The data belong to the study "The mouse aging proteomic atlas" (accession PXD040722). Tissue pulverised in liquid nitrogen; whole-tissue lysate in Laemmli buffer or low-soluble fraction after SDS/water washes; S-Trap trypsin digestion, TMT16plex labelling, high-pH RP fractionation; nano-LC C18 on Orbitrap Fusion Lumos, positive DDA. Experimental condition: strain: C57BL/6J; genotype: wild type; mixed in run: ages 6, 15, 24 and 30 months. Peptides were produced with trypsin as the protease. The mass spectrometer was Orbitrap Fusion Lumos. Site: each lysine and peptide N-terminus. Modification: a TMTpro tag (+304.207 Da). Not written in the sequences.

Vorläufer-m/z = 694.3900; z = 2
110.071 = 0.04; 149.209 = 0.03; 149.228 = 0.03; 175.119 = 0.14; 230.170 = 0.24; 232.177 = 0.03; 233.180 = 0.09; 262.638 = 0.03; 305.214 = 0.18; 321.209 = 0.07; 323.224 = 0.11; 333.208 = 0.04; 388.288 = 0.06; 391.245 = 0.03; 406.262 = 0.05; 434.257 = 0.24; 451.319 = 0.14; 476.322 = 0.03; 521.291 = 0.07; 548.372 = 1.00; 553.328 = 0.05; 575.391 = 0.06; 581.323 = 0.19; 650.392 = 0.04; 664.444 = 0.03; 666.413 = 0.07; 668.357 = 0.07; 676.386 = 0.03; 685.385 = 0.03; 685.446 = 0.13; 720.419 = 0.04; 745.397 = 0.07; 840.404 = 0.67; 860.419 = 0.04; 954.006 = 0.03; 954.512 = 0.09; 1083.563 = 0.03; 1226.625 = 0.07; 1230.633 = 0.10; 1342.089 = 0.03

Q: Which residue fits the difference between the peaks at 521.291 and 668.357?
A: The gap is 147.066, which matches phenylalanine (F), residue mass 147.068.

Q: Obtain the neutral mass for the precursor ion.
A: Subtract 1.00728 from the m/z and multiply the result by 2: 1386.765 Da.

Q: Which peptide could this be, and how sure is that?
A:
  ESFGDPK - 90%

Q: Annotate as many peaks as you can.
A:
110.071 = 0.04 unassigned; 149.209 = 0.03 unassigned; 149.228 = 0.03 unassigned; 175.119 = 0.14 unassigned; 230.170 = 0.24 unassigned; 232.177 = 0.03 unassigned; 233.180 = 0.09 unassigned; 262.638 = 0.03 unassigned; 305.214 = 0.18 tag ion; 321.209 = 0.07 unassigned; 323.224 = 0.11 unassigned; 333.208 = 0.04 unassigned; 388.288 = 0.06 unassigned; 391.245 = 0.03 unassigned; 406.262 = 0.05 a1; 434.257 = 0.24 b1; 451.319 = 0.14 y1; 476.322 = 0.03 unassigned; 521.291 = 0.07 b2; 548.372 = 1.00 y2; 553.328 = 0.05 unassigned; 575.391 = 0.06 unassigned; 581.323 = 0.19 unassigned; 650.392 = 0.04 unassigned; 664.444 = 0.03 unassigned; 666.413 = 0.07 unassigned; 668.357 = 0.07 b3; 676.386 = 0.03 unassigned; 685.385 = 0.03 p-H2O 2+; 685.446 = 0.13 unassigned; 720.419 = 0.04 y4; 745.397 = 0.07 unassigned; 840.404 = 0.67 b5; 860.419 = 0.04 unassigned; 954.006 = 0.03 unassigned; 954.512 = 0.09 y6; 1083.563 = 0.03 unassigned; 1226.625 = 0.07 unassigned; 1230.633 = 0.10 unassigned; 1342.089 = 0.03 unassigned

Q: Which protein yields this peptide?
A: Alpha-1,3-mannosyl-glycoprotein 4-beta-N-acetylglucosaminyltransferase B (Mgat4b, Q812F8), residues 230 to 236.

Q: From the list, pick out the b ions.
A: b1, b2, b3 and b5.

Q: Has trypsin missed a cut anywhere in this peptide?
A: None present.

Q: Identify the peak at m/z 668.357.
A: For m/z 668.357, the assignment is b3: the first 3 residues (ESF), charge 1+.